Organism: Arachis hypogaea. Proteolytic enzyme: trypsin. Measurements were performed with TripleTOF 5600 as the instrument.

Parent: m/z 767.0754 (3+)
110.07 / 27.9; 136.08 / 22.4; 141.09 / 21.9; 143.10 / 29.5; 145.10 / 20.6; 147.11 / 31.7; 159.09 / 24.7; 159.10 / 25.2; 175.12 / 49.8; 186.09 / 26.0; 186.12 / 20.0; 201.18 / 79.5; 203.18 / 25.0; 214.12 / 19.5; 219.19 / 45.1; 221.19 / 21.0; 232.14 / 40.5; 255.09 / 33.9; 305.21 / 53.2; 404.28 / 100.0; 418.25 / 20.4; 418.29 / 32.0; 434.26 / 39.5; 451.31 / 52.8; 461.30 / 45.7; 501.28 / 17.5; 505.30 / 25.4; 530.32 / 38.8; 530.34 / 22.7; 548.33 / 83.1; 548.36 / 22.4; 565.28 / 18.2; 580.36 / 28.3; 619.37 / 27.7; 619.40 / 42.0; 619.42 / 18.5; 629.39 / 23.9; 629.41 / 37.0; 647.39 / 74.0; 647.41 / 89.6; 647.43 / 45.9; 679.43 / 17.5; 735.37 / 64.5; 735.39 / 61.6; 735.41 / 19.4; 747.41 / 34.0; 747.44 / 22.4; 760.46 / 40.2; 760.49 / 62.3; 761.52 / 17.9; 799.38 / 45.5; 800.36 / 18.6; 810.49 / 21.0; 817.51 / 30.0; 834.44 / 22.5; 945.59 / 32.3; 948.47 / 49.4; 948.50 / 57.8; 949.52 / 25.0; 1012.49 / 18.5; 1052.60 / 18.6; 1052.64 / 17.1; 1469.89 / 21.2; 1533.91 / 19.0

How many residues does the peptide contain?
Peptide length = 19 residues.

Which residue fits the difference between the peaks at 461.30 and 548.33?
The gap equals 87.03 and corresponds to serine (S), which has a residue mass of 87.03.

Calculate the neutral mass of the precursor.
Multiplying (m/z − 1.00728) by 3 gives a neutral mass of 2298.204 Da.

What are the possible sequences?
[+304.2054]-VGSVLGQENVNVSFM[+15.9949]SVGR
Posterior probability: 99%
Competing matches: none found

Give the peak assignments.
y1	175.12
y2	232.14
whole tag	305.21
b1	404.28
b2	461.30
y5-CH4SO	501.28
b3-H2O	530.32
b3	548.33
y5	565.28
b4-H2O	629.39
b4	647.41
b5	760.49
y7	799.38
b6	817.51
b7	945.59
y18++	948.47
y9	1012.49

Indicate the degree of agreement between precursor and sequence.
m/z calculated: 767.0721. Resulting error: +4.3 ppm.

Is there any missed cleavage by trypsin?
None were missed.

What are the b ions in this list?
b1, b2, b3, b4, b5, b6 and b7.